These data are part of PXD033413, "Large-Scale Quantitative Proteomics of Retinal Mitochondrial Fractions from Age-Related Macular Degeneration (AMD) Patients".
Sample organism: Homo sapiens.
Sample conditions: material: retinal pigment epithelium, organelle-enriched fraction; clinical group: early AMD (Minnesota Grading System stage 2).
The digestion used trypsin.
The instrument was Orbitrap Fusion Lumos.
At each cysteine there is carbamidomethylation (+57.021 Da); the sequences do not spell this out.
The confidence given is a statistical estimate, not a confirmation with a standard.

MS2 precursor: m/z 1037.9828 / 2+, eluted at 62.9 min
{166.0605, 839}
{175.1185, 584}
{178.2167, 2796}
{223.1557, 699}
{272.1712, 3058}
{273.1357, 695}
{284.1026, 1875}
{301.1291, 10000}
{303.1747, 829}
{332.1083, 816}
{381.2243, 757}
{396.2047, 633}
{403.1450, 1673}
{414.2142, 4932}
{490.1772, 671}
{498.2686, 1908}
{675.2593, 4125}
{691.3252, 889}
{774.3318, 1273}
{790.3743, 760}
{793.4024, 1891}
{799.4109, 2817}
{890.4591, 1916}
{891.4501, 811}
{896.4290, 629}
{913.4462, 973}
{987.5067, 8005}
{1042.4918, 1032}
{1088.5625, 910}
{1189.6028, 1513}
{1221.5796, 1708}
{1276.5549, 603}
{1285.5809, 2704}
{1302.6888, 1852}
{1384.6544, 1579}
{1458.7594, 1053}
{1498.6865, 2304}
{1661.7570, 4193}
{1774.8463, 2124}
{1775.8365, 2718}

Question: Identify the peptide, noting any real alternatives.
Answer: YHIYNVNEENPGFPEPR, probability 0.99

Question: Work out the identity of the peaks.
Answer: {"175.1185": "y(1)", "272.1712": "y(2)", "498.2686": "y(4)", "799.4109": "y(7)", "913.4462": "y(8)", "1042.4918": "y(9)", "1285.5809": "y(11)", "1384.6544": "y(12)", "1498.6865": "y(13)", "1661.7570": "y(14)", "1774.8463": "y(15)", "301.1291": "b(2)", "414.2142": "b(3)", "691.3252": "b(5)", "790.3743": "b(6)", "1276.5549": "b(10)", "896.4290": "y(8)-NH3", "396.2047": "b(3)-H2O", "273.1357": "a(2)", "1775.8365": "y(15) M+1"}

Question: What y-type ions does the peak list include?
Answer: y1, y2, y4, y7, y8, y9, y11, y12, y13, y14 and y15.